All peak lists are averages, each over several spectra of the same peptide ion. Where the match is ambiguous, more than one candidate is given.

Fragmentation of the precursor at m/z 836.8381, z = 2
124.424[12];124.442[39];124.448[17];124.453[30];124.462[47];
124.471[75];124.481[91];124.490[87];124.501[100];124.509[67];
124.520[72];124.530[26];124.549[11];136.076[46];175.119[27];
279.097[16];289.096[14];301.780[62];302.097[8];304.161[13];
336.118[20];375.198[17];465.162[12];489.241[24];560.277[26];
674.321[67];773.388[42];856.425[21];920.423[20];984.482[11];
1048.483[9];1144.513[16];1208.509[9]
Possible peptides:
1. YDGEC[Carbamidomethyl]QM[Oxidation]VNANAER, probability 99%
Mods: carbamidomethylation on C5 and oxidation on M7; Chemical formula: C65H101N21O27S2; Intensity explained: 35%; Residues the ladder does not order: Y1-D2
Peak assignments:
136.076 imm(Y)
175.119 y1
279.097 b2
302.097 internal DGE
304.161 y2
336.118 b3
375.198 y3
465.162 b4
489.241 y4
560.277 y5
674.321 y6
773.388 y7
856.425 y8-CH4SO
920.423 y8
984.482 y9-CH4SO
1048.483 y9
1144.513 y10-CH4SO
1208.509 y10

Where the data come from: The sample was sourced from Escherichia coli. Fragmented by HCD.